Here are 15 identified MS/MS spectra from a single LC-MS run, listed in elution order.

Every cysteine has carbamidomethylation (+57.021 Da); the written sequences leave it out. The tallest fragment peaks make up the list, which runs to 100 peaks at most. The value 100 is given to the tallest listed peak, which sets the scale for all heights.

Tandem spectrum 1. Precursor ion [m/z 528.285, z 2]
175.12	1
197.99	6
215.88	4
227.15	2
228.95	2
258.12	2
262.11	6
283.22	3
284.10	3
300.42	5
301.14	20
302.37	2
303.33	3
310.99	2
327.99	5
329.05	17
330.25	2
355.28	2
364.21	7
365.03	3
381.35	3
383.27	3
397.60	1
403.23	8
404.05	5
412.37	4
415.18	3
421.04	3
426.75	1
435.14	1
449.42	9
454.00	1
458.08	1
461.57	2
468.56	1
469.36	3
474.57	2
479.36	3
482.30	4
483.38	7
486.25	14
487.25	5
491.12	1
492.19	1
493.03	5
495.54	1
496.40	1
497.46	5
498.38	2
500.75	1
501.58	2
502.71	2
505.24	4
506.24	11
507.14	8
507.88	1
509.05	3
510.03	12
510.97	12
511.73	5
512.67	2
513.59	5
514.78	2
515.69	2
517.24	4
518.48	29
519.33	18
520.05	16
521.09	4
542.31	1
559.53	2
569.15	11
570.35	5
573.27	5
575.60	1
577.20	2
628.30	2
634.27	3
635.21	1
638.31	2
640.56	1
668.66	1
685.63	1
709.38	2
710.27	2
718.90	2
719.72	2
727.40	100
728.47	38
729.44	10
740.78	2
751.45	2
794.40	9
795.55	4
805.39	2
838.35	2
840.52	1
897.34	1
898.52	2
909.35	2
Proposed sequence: ASGLPAFGHAK - high, 99%
Source protein: acetyl-CoA C-acetyltransferase (LEL_01088, A0A168KD45)
Matched peaks: y7 = 727.40, y7 M+1 = 728.47, a4 = 301.14, b4 = 329.05, y9^2 = 449.42, b3-H2O = 197.99, b6 = 497.46, y4 = 412.37, b6-H2O = 479.36, y3 = 355.28, b10 = 909.35, b6 M+1 = 498.38

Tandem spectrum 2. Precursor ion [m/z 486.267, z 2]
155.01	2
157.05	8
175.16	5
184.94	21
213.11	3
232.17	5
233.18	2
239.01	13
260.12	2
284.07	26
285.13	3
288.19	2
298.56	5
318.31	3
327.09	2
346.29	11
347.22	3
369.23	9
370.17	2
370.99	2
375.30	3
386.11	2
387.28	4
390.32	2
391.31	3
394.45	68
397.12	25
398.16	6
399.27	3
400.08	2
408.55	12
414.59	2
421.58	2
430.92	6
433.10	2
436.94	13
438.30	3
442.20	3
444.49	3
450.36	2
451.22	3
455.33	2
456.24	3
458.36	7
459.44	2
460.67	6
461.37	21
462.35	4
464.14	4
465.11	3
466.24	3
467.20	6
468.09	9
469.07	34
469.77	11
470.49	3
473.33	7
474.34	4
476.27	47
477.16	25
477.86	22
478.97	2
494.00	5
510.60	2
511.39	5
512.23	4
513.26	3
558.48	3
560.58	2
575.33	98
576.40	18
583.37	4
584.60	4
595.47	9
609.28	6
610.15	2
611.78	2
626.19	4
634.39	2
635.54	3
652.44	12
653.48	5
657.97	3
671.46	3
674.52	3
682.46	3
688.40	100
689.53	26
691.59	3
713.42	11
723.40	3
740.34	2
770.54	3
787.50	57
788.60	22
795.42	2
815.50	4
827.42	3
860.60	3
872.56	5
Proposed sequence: ALVLNDNGR - high, 99%
Source protein: Woronin body major protein (LEL_07355, A0A168FM40)
Matched peaks: y6 = 688.40, y5 = 575.33, y7^2 = 394.45, y7 = 787.50, b3 = 284.07, y6 M+1 = 689.53, b4 = 397.12, y7 M+1 = 788.60, y4 = 461.37, y5 M+1 = 576.40, y3 = 346.29, b4 M+1 = 398.16, b5 = 511.39, y2 = 232.17, y1 = 175.16, y4 M+1 = 462.35, b7-NH3 = 723.40, b7 = 740.34

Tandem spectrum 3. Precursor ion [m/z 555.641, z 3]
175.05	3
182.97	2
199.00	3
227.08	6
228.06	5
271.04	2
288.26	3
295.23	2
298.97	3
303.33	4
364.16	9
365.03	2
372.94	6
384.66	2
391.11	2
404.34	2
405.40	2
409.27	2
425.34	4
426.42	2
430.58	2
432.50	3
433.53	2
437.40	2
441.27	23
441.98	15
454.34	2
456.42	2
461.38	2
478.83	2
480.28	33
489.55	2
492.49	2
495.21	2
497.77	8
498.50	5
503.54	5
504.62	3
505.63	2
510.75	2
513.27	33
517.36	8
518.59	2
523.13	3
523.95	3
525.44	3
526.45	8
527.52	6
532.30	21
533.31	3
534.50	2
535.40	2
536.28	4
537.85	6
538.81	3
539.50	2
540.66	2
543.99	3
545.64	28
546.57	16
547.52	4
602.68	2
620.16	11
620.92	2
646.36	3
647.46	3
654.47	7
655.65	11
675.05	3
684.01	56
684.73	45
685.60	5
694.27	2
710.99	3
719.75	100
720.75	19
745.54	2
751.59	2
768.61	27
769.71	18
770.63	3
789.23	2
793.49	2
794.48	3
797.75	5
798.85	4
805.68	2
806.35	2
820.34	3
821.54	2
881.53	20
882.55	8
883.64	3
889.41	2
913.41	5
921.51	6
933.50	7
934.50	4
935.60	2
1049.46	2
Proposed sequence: AGVAGAHLEDQVLTKR - high, 99%
Source protein: Pyruvate/Phosphoenolpyruvate kinase (LEL_09246, A0A168D079)
Matched peaks: y13^2 = 719.75, y12^2 = 684.01, y13^3 = 480.28, y14^3 = 513.27, y15^3 = 532.30, y10^2 = 620.16, y11^2 = 655.65, b15^3 = 497.77, y4 = 517.36, b10 = 921.51, y2 = 303.33, b11^2 = 525.44, y1 = 175.05, y3 = 404.34, b10^2 = 461.38

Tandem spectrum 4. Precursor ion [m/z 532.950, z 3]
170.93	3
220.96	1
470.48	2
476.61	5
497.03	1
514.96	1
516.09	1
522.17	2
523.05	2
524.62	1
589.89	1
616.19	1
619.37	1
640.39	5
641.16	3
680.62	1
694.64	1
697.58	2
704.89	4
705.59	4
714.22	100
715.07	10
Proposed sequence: AVFTDAGLKVEQYR - fairly high, 90%
Source protein: Aspartate aminotransferase (LEL_06047, A0A168GDU7)
Matched peaks: y12^2 = 714.22, y11^2 = 640.39, y12^3 = 476.61, y12-H2O^2 = 704.89, b2 = 170.93

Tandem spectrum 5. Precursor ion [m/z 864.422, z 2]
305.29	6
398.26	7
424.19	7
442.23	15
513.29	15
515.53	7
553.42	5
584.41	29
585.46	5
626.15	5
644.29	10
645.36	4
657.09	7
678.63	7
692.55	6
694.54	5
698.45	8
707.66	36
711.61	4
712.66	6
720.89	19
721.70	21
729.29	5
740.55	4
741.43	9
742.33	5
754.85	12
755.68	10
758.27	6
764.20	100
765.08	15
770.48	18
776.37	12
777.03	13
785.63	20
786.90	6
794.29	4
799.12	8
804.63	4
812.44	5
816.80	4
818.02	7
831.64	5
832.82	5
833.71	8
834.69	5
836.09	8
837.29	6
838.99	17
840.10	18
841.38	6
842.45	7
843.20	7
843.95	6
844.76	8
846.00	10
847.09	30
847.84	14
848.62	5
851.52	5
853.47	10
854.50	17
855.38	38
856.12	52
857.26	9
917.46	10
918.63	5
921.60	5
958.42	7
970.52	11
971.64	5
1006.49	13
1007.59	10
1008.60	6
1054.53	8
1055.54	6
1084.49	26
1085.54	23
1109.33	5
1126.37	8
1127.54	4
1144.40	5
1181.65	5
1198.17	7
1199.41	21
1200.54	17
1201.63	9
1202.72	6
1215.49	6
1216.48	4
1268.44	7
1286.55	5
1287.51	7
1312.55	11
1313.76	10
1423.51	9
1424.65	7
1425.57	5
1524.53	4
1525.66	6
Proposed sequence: SAEGALDNISWAAHTGK - high, 99%
Source protein: Pleckstrin-domain containing protein (LEL_01145, A0A168KEV2)
Matched peaks: parent-H2O^2 = 855.38, y6 = 584.41, y10 = 1084.49, y11 = 1199.41, y15^2 = 785.63, y14^2 = 720.89, y7 = 770.48, b9-NH3 = 854.50, y11 M+1 = 1200.54, y5 = 513.29, y4 = 442.23, y12 = 1312.55, y9 = 970.52, b7 = 644.29, b9-H2O = 853.47, b8-NH3 = 741.43, b14 = 1423.51, b11-H2O = 1126.37, b5-H2O = 398.26, y4-H2O = 424.19, b14 M+1 = 1424.65, b10 = 958.42, b12 = 1215.49, y3 = 305.29, b8 = 758.27, y6 M+1 = 585.46, y9 M+1 = 971.64, b13 = 1286.55, y11-H2O = 1181.65, b11 = 1144.40, b7-H2O = 626.15, b8-NH3 M+1 = 742.33, b12 M+1 = 1216.48, b7 M+1 = 645.36

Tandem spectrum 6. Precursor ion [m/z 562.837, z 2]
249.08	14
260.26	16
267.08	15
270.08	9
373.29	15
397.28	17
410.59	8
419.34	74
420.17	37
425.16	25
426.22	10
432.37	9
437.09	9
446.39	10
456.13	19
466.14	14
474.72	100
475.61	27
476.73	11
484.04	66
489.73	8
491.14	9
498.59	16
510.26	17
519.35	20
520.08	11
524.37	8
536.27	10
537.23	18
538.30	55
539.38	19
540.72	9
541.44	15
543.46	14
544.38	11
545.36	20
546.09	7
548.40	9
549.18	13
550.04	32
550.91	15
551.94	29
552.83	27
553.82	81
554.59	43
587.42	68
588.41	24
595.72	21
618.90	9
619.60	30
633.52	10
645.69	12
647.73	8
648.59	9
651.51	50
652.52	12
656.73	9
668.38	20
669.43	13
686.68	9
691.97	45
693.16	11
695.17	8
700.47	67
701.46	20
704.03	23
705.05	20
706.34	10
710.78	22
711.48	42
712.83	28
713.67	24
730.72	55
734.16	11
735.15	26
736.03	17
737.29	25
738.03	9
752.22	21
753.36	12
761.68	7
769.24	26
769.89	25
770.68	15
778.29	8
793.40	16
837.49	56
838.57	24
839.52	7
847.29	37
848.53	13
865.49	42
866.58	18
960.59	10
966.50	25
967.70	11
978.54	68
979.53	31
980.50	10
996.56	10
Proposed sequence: SAEHLLTLLK - high, 99%
Source protein: Large ribosomal subunit protein uL22 (LEL_04319, A0A168H9U3)
Matched peaks: parent-H2O^2 = 553.82, y7^2 = 419.34, b9 = 978.54, y5 = 587.42, y6 = 700.47, y8^2 = 484.04, y7 = 837.49, b5 = 538.30, b8 = 865.49, b9 M+1 = 979.53, b4 = 425.16, y7 M+1 = 838.57, y5 M+1 = 588.41, y6 M+1 = 701.46, b5 M+1 = 539.38, b8 M+1 = 866.58, y2 = 260.26, y3 = 373.29, b4 M+1 = 426.22, b9-H2O = 960.59, b3-H2O = 270.08, b9^2 = 489.73

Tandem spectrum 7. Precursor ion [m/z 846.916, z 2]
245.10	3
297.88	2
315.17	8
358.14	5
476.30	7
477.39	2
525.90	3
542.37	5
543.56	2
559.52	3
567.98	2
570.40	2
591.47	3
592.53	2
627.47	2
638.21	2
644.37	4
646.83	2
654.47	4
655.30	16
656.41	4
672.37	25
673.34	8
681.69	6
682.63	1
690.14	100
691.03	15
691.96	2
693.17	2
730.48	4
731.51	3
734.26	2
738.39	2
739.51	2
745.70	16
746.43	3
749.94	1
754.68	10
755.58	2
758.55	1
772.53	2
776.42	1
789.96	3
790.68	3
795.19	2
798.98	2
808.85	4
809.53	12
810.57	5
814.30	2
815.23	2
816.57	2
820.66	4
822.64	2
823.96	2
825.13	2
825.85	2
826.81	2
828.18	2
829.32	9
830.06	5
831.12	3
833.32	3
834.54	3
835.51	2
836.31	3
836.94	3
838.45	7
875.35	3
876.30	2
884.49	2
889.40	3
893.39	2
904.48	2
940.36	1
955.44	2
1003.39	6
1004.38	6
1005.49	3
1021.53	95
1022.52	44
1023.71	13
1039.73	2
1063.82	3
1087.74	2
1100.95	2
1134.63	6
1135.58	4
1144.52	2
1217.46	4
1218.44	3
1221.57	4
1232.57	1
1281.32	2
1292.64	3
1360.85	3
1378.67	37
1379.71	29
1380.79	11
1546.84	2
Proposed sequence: NAEPFIPDAFDSNKK - high, 99%
Source protein: Catalase-peroxidase (katG, A0A168G2H1)
Matched peaks: y12^2 = 690.14, y9 = 1021.53, y9 M+1 = 1022.52, y12 = 1378.67, y12 M+1 = 1379.71, b6 = 672.37, b6-NH3 = 655.30, y13-H2O^2 = 745.70, y7 = 809.53, y13^2 = 754.68, b3 = 315.17, b6 M+1 = 673.34, y4 = 476.30, y10 = 1134.63, b5-NH3 = 542.37, y7 M+1 = 810.57, y10 M+1 = 1135.58, b11 = 1217.46, b6-NH3 M+1 = 656.41, a6 = 644.37, b6-H2O = 654.47, y14^2 = 789.96, b11 M+1 = 1218.44, y5 = 591.47, b8 = 884.49, b14 = 1546.84, y6 = 738.39, b9 = 955.44, b5-NH3 M+1 = 543.56, y4 M+1 = 477.39

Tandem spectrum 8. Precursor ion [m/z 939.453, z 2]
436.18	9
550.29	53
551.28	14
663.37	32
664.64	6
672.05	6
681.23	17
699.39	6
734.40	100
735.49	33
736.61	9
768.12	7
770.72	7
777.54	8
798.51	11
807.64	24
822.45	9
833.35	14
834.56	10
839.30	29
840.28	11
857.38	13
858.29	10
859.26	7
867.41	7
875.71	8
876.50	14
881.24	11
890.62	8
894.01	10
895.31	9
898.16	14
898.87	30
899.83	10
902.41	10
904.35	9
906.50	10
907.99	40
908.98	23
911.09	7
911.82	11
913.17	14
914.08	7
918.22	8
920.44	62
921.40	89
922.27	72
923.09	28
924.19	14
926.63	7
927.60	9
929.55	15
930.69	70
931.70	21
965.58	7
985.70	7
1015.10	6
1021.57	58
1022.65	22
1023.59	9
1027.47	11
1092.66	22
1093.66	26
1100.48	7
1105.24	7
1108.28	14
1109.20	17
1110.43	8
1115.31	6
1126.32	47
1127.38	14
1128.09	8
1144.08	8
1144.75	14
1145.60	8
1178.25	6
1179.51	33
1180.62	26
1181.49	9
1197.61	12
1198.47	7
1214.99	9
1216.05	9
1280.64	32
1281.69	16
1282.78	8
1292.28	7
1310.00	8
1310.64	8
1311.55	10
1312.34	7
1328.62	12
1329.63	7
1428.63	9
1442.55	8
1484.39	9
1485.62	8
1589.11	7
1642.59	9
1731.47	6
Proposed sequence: YTEGM[Oxidation]TSATSVAINFAAK - high, 99%
Source protein: Phosphoenolpyruvate carboxykinase (ATP) (LEL_02854, A0A162KSX6)
Matched peaks: y7 = 734.40, parent-H2O^2 = 930.69, y9 = 920.44, y10 = 1021.57, y5 = 550.29, y12 = 1179.51, y7 M+1 = 735.49, y13 = 1280.64, y6 = 663.37, b8-H2O = 839.30, y12 M+1 = 1180.62, y16^2 = 807.64, y11 = 1092.66, y10 M+1 = 1022.65, b6-H2O = 681.23, y13 M+1 = 1281.69, y5 M+1 = 551.28, y8 = 833.35, b8 = 857.38, b13 = 1328.62, b8-H2O M+1 = 840.28, b10-H2O = 1027.47, y4 = 436.18, b13-H2O = 1310.64, b14 = 1442.55, b13 M+1 = 1329.63, b6 = 699.39

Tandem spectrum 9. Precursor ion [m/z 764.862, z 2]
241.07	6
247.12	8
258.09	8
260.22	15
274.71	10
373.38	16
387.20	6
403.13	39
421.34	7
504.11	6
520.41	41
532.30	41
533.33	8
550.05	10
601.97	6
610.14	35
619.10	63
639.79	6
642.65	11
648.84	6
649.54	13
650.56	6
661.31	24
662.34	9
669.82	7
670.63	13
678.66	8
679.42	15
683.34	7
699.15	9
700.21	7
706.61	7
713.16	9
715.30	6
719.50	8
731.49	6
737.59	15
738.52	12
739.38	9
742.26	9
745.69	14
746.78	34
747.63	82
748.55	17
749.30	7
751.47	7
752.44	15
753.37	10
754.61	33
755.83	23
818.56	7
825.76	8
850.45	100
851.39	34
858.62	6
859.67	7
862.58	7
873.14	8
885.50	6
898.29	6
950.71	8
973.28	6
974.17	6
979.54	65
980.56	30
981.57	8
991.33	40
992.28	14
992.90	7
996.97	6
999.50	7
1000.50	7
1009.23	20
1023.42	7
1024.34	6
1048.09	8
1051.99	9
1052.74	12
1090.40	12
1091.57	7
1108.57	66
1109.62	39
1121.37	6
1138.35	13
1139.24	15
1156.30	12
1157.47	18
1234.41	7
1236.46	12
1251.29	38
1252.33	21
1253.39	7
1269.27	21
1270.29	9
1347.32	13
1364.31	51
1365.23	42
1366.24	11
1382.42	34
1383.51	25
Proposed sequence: EYQEESNEFLLK - high, 99%
Source protein: Cytochrome c oxidase polypeptide V (LEL_05984, A0A168GC68)
Matched peaks: y7 = 850.45, y9 = 1108.57, y8 = 979.54, y10^2 = 619.10, y4 = 520.41, b4-H2O = 532.30, b8-H2O = 991.33, y9 M+1 = 1109.62, b3-H2O = 403.13, y7 M+1 = 851.39, b11 = 1382.42, y8 M+1 = 980.56, b11 M+1 = 1383.51, b5-H2O = 661.31, b8 = 1009.23, y3 = 373.38, b5 = 679.42, y2 = 260.22, b8-H2O M+1 = 992.28, y5 = 649.54, b9-H2O = 1138.35, y10 = 1236.46, b9 = 1156.30, b4 = 550.05, b3 = 421.34, b6-NH3 = 749.30, y5 M+1 = 650.56

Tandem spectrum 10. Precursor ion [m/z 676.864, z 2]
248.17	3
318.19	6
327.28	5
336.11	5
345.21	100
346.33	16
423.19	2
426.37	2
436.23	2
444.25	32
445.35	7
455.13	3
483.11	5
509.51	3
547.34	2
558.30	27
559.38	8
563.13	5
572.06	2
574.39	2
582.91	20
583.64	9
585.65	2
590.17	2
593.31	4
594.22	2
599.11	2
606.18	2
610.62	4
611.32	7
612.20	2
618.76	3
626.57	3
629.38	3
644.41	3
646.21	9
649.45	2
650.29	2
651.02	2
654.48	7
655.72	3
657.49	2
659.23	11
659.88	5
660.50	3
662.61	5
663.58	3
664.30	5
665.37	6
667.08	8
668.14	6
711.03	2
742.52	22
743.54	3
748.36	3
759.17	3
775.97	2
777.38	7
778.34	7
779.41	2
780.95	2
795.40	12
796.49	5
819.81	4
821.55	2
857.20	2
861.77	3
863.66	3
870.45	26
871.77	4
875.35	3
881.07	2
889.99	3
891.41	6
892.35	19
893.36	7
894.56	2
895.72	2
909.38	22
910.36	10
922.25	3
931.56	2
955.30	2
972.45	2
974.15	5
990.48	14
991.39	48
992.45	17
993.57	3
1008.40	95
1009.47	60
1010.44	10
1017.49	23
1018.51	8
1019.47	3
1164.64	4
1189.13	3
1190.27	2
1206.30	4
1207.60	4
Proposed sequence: TSFFQALNVPTK - high, 99%
Source protein: 60S acidic ribosomal protein P0 (LEL_02176, A0A168L2K5)
Matched peaks: y3 = 345.21, b9 = 1008.40, b9 M+1 = 1009.47, b9-NH3 = 991.39, y4 = 444.25, y5 = 558.30, y8 = 870.45, y9 = 1017.49, b8 = 909.38, y7 = 742.52, y10^2 = 582.91, b8-NH3 = 892.35, b9-NH3 M+1 = 992.45, b9-H2O = 990.48, b7 = 795.40, b8 M+1 = 910.36, y9 M+1 = 1018.51, y5 M+1 = 559.38, b8-NH3 M+1 = 893.36, y4 M+1 = 445.35, b7-NH3 = 778.34, b7-H2O = 777.38, b5 = 611.32, b8-H2O = 891.41, b3-H2O = 318.19, b6-H2O = 664.30, b3 = 336.11, b4 = 483.11, b7 M+1 = 796.49, b5-H2O = 593.31, y10 = 1164.64, y7 M+1 = 743.54, y2 = 248.17, b7-NH3 M+1 = 779.41, b5 M+1 = 612.20

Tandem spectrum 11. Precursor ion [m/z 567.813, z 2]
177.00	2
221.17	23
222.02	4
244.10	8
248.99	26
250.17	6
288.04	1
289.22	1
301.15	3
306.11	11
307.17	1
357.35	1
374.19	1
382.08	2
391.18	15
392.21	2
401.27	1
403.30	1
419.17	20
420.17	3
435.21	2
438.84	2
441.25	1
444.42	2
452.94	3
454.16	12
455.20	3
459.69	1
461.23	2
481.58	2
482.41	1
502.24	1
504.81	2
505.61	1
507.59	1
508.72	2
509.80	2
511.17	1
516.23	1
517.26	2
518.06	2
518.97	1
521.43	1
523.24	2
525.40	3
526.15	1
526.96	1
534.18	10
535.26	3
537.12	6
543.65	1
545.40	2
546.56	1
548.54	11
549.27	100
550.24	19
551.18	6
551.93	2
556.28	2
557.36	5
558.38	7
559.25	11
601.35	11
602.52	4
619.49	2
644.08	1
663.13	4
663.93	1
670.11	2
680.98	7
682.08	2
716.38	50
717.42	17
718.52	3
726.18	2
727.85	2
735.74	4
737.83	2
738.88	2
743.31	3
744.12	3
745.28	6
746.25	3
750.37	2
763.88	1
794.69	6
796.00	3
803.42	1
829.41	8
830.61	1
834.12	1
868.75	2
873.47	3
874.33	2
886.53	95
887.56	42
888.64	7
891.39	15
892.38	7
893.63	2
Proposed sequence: TFGIDFPLPK - high, 99%
Source protein: Aminopeptidase (LEL_05276, A0A162K8G5)
Matched peaks: y8 = 886.53, y6 = 716.38, y8 M+1 = 887.56, b2 = 248.99, a2 = 221.17, b4 = 419.17, y6 M+1 = 717.42, a4 = 391.18, b8 = 891.39, y4 = 454.16, b3 = 306.11, y5 = 601.35, b5 = 534.18, y7 = 829.41, y2 = 244.10, b8 M+1 = 892.38, y5 M+1 = 602.52, b4 M+1 = 420.17, b8-H2O = 873.47, y5^2 = 301.15, y4 M+1 = 455.20, b5 M+1 = 535.26, b8-H2O M+1 = 874.33

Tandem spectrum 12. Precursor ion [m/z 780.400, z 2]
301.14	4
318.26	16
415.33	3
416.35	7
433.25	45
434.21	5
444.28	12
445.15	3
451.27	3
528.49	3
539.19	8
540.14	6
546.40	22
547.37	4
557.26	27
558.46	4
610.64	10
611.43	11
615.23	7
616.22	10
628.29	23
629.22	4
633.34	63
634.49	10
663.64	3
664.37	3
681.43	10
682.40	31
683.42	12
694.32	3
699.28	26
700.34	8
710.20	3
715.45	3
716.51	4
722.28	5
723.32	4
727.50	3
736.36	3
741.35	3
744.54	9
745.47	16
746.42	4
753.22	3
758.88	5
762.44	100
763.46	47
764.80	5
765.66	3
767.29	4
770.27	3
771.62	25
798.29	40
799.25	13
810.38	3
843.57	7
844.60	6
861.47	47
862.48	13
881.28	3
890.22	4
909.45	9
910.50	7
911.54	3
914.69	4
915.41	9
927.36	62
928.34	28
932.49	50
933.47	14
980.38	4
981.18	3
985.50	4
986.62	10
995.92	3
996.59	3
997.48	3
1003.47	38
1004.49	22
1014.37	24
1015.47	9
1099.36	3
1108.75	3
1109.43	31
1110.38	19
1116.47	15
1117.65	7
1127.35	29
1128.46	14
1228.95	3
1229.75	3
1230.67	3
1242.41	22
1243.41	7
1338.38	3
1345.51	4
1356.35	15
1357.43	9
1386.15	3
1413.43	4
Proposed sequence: NTDLLAAVESLDNGK - high, 99%
Source protein: Aldehyde dehydrogenase (LEL_02571, A0A162IWG6)
Matched peaks: y7 = 762.44, y6 = 633.34, b9 = 927.36, y9 = 932.49, y7 M+1 = 763.46, y8 = 861.47, y4 = 433.25, b8 = 798.29, y10 = 1003.47, b11-H2O = 1109.43, b7-NH3 = 682.40, b11 = 1127.35, b9 M+1 = 928.34, b5 = 557.26, b7 = 699.28, parent-H2O^2 = 771.62, b10 = 1014.37, b6 = 628.29, y5 = 546.40, y10 M+1 = 1004.49, b12 = 1242.41, b11-H2O M+1 = 1110.38, y3 = 318.26, y11 = 1116.47, y9 M+1 = 933.47, b11 M+1 = 1128.46, y8 M+1 = 862.48, b8 M+1 = 799.25, b4 = 444.28, b7-NH3 M+1 = 683.42, b6-NH3 = 611.43, b7-H2O = 681.43, y6-NH3 = 616.22, y6 M+1 = 634.49, b9-H2O = 909.45, y9-NH3 = 915.41, b10 M+1 = 1015.47, b5-H2O = 539.19, b7 M+1 = 700.34, y11 M+1 = 1117.65, b12 M+1 = 1243.41, y4 M+1 = 434.21, y5 M+1 = 547.37, y10-H2O = 985.50, y3-NH3 = 301.14, b6 M+1 = 629.22, b10-H2O = 996.59, y12 = 1229.75, b4 M+1 = 445.15

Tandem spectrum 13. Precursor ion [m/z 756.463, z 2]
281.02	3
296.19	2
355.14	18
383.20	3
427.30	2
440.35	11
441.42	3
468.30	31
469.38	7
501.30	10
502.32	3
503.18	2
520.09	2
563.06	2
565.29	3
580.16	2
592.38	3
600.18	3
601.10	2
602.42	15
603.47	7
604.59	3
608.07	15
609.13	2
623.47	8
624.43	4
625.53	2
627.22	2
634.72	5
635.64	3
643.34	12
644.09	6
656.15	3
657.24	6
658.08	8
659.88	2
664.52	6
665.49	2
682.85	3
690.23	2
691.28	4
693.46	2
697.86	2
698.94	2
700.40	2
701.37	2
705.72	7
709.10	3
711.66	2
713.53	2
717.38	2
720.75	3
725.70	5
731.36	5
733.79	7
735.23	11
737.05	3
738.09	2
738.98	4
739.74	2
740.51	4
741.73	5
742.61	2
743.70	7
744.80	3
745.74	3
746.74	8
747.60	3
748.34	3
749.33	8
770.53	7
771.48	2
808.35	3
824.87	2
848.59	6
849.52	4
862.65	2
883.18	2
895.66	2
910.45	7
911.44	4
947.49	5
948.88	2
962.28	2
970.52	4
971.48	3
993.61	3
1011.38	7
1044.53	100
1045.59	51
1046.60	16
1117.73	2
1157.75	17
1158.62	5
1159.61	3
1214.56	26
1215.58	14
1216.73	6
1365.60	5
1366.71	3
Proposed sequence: LLQLPVVFTPTGVK - high, 99%
Source protein: Phosphoacetylglucosamine mutase (LEL_00174, A0A168JM95)
Matched peaks: y10 = 1044.53, y10 M+1 = 1045.59, b4 = 468.30, b3 = 355.14, y11 = 1157.75, y6 = 602.42, y12^2 = 643.34, a4 = 440.35, y5 = 501.30, y7 = 749.33, b8 = 910.45, y6 M+1 = 603.47, b4 M+1 = 469.38, y7-H2O = 731.36, y9 = 947.49, y11 M+1 = 1158.62, b13 = 1365.60, b8 M+1 = 911.44, b9-H2O = 993.61, b13 M+1 = 1366.71, b5 = 565.29, y5 M+1 = 502.32

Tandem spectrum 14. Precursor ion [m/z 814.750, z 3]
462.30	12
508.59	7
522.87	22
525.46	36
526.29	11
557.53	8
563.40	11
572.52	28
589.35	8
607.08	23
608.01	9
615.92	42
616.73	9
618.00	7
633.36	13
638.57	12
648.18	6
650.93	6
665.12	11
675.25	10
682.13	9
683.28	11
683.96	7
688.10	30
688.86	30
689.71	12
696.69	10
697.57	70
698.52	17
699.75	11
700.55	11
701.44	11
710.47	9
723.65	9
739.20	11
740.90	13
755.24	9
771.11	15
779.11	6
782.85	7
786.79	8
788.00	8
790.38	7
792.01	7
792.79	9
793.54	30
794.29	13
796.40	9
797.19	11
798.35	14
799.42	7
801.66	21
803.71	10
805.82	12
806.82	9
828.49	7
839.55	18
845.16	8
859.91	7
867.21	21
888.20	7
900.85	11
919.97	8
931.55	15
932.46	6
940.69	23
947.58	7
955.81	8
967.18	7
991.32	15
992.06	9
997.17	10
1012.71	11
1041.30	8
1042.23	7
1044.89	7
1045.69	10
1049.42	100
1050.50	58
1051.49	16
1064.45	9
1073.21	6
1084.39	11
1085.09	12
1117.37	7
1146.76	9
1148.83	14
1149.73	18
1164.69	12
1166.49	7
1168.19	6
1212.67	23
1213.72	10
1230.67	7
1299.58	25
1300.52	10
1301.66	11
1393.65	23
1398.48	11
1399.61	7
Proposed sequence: VRDFAVQDIVSYPIEFTWEK - high, 99%
Source protein: Heat shock protein (LEL_00375, A0A168JST3)
Matched peaks: y8 = 1049.42, b12^2 = 697.57, y8 M+1 = 1050.50, b11^2 = 615.92, y8^2 = 525.46, b14-H2O^2 = 793.54, b10^2 = 572.52, y10 = 1299.58, b12 = 1393.65, b16^2 = 940.69, y9 = 1212.67, b11-H2O^2 or y9^2 = 607.08, b9^2 = 522.87, b15^2 = 867.21, y6 = 839.55, b8 = 931.55, b17^2 = 991.32, b7-H2O = 798.35, b19^2 = 1148.83, y3 = 462.30, y4 or b10-H2O^2 = 563.40, b18^2 = 1084.39, y9 M+1 = 1213.72, y10 M+1 = 1300.52, y5 = 710.47, b5 = 589.35, b11 = 1230.67, b8 M+1 = 932.46

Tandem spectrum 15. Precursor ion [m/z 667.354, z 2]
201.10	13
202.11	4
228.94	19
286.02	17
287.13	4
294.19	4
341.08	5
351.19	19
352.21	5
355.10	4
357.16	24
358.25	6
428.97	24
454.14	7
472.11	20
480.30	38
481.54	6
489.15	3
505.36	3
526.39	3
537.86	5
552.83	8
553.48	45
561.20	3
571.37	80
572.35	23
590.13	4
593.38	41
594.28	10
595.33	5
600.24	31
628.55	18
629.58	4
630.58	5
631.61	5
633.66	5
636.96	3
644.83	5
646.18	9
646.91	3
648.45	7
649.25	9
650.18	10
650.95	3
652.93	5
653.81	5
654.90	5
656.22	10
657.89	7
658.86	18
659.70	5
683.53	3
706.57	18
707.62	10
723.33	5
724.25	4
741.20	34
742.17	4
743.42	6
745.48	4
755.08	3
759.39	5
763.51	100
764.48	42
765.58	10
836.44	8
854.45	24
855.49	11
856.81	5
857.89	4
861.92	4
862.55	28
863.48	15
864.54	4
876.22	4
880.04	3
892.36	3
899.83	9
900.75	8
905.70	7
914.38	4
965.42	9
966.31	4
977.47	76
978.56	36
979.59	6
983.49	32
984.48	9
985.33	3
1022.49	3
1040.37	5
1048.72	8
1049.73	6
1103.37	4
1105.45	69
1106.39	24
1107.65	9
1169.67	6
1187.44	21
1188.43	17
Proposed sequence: DLGADVGLLEGFK - high, 99%
Source protein: Pyruvate/Phosphoenolpyruvate kinase (LEL_09246, A0A168D079)
Matched peaks: y7 = 763.51, b6 = 571.37, y9 = 977.47, y11 = 1105.45, y11^2 = 553.48, y7 M+1 = 764.48, y5 = 593.38, y4 = 480.30, y9 M+1 = 978.56, b8 = 741.20, b10 = 983.49, y8 = 862.55, b4 = 357.16, y11 M+1 = 1106.39, b9 = 854.45, b6 M+1 = 572.35, b12 = 1187.44, b5 = 472.11, b2 = 228.94, y3 = 351.19, y6 = 706.57, b3 = 286.02, b12 M+1 = 1188.43, y8 M+1 = 863.48, a2 = 201.10, b9 M+1 = 855.49, y5 M+1 = 594.28, y6 M+1 = 707.62, b10 M+1 = 984.48, b10-H2O = 965.42, y10 = 1048.72, b9-H2O = 836.44, b5-H2O = 454.14, y10 M+1 = 1049.73, b4 M+1 = 358.25, b12-H2O = 1169.67, y3 M+1 = 352.21, b8-H2O = 723.33, b11 = 1040.37, b10-H2O M+1 = 966.31, y7-H2O = 745.48, y2 = 294.19, b8 M+1 = 742.17, b11-H2O = 1022.49

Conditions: Proteolysis: trypsin. Spectrometer: LTQ Orbitrap. Low-resolution MS/MS; allow 0.5 m/z on fragment masses.